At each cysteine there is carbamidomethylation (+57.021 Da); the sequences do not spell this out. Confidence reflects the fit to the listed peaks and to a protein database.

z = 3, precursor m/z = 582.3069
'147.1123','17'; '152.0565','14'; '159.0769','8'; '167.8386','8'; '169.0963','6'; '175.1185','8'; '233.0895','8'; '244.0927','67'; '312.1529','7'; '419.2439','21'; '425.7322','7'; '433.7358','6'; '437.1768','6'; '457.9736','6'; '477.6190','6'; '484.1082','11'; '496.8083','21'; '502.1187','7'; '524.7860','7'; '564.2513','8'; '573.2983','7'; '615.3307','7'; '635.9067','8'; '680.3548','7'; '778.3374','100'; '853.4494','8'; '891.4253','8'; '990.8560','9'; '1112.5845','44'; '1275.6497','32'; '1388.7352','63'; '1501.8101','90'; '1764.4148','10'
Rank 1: DQIIYPDRPLDMIR 90%
PTMs: none; Theoretical neutral mass: 1743.8978 Da; Cleavages seen: 6 of 13; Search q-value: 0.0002; Order not fixed by the main ion series: D1-Q2, P6-D11, M12-I13
Fragment annotation:
1501.81	y12
244.09	b2
1388.74	y11
1112.58	y9
1275.65	y10
419.24	y3
175.12	y1

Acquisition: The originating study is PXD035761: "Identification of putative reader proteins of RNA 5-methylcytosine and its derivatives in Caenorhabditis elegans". Taxon: Caenorhabditis elegans. Sample conditions: material: whole worm lysate, RNA bait pulldown; time: gravid adult; medium: NGM plates with E. coli HB101. Enzyme used for proteolysis: trypsin. MS instrument: Q Exactive. Charge deconvolution was applied to those fragments whose charge was readable.